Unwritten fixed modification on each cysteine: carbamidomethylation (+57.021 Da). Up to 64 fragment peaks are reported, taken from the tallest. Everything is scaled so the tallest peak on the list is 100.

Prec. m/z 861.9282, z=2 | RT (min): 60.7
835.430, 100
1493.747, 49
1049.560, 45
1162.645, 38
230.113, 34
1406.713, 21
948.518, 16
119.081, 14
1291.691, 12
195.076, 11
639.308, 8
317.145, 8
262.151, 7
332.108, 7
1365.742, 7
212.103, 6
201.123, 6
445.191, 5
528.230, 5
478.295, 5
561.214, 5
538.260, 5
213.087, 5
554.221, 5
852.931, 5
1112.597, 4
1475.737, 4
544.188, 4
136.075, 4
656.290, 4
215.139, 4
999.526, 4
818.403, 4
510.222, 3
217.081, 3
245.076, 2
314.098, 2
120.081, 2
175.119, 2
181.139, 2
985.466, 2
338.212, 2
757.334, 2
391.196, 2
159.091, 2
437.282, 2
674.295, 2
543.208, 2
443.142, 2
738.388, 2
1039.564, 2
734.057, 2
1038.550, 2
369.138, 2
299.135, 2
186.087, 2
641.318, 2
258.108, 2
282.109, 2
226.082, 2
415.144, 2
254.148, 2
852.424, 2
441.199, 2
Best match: TQSN[+0.9840]EITIPVTFESR
Estimated confidence: confident
Modifications: deamidation on N4
Chemical formula: C74H119N19O28
Bond coverage: 12 of 14
Neutral mass: 1721.842 Da
What each peak is: 175.12 is y1 +R, 262.15 is y2 +S, 391.20 is y3 +E, 538.26 is y4 +F, 639.31 is y5 +T, 835.43 is y7 +PV, 948.52 is y8 +I, 1049.56 is y9 +T, 1162.65 is y10 +I, 1291.69 is y11 +E, 1406.71 is y12 +N[+0.9840], 1493.75 is y13 +S, 230.11 is b2 +TQ, 317.15 is b3 +S, 561.21 is b5 +N[+0.9840]E, 674.30 is b6 +I, 818.40 is y7-NH3, 1475.74 is y13-H2O, 212.10 is b2-H2O, 213.09 is b2-NH3, 299.14 is b3-H2O, 415.14 is b4-NH3, 543.21 is b5-H2O, 544.19 is b5-NH3, 656.29 is b6-H2O, 757.33 is b7-H2O, 852.93 is precursor-H2O++, 201.12 is int(VT), 215.14 is int(IT), 217.08 is int(ES), 245.08 is int(N[+0.9840]E), 314.10 is int(SN[+0.9840]E-H2O), 332.11 is int(SN[+0.9840]E), 445.19 is int(SN[+0.9840]EI), 120.08 is imm(F)

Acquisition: Sample source (organism): Homo sapiens. Recorded for this sample: strain: HCA2-hTert; material: primary fibroblasts; genotype: ATG7 knockout; treatment: heavy SILAC labeling (13C6 Arg, 13C6 Lys); time: 6 days of labeling; medium: SILAC MEM with 15% dialyzed FBS; setting: confluent quiescent culture. Dissociation method: HCD.